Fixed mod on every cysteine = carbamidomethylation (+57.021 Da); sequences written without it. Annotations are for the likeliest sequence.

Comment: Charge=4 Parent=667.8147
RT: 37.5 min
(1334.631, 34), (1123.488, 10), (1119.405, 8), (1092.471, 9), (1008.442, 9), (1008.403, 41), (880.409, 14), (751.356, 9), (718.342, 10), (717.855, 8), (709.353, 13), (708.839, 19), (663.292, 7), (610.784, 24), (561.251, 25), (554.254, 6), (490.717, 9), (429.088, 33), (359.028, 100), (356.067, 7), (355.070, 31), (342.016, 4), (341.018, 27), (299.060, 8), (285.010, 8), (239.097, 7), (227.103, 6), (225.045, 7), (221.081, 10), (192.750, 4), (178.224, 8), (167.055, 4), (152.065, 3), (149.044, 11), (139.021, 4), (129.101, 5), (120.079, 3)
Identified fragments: 751.356 = y6+, 880.409 = y7+ +E, 1008.403 = b9+, 561.251 = b10++ +I, 610.784 = b11++ +V, 717.855 = b13++ +LT, 129.101 = y1-H2O+, 708.839 = b13-H2O++, 1334.631 = precursor++, 120.079 = imm. F
Sequence: HEETSTADHIVLTPEQEEAEFQK
Probability correct: 90%
Formula: C114H174N30O44; Theoretical neutral mass: 2667.2300 Da; Mass error: -0.1 ppm; Bond coverage: 6 of 22; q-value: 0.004; Taxon: Drosophila melanogaster; Measured neutral mass: 2667.230 Da; Residues the ladder does not order: H1-H9, L12-T13, P14-Q16, E18-K23

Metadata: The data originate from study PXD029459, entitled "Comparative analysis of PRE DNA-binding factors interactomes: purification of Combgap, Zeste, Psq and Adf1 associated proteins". This sample is of Drosophila melanogaster origin. Sample details: strain: S2 cells; material: nuclear extract; extract: immunoprecipitation eluate. Digestion was done with trypsin. Spectrometer: Orbitrap Fusion Lumos.